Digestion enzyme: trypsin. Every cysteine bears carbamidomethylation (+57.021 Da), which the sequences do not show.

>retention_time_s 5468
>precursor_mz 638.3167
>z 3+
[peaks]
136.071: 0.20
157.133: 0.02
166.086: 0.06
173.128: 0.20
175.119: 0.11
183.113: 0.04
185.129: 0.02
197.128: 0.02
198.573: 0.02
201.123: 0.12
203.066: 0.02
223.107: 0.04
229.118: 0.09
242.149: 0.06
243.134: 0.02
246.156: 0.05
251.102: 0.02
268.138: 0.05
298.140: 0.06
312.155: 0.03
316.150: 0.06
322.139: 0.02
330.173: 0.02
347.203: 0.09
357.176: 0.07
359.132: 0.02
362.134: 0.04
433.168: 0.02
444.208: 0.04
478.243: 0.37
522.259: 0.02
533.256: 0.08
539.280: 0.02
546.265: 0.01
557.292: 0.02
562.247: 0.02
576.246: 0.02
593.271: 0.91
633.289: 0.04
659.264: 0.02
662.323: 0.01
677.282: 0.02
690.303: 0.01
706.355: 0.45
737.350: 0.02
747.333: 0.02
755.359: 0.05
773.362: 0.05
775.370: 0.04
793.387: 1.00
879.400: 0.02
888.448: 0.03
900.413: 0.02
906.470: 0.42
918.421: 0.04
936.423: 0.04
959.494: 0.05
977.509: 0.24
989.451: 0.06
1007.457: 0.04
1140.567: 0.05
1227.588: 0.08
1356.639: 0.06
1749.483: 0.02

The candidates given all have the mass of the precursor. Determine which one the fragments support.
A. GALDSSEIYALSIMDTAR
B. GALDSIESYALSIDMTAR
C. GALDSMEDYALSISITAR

Best fit: B

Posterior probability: 99%
What each peak is: 175.119: y1, 246.156: y2, 347.203: y3, 478.243: y4, 593.271: y5, 706.355: y6, 793.387: y7, 906.470: y8, 977.509: y9, 1140.567: y10, 1227.588: y11, 1356.639: y12, 242.149: b3, 357.176: b4, 444.208: b5, 557.292: b6, 773.362: b8, 936.423: b9, 1007.457: b10, 330.173: y3-NH3, 576.246: y5-NH3, 775.370: y7-H2O, 959.494: y9-H2O, 539.280: b6-H2O, 755.359: b8-H2O, 918.421: b9-H2O, 989.451: b10-H2O, 157.133: internal AL-CO, 173.128: internal SI-CO, 183.113: internal SI-H2O, 185.129: internal AL, 201.123: internal SI, 203.066: internal DS, 223.107: internal SY-CO, 229.118: internal LD, 243.134: internal IE, 251.102: internal SY, 298.140: internal LDS-H2O, 316.150: internal LDS, 322.139: internal SYA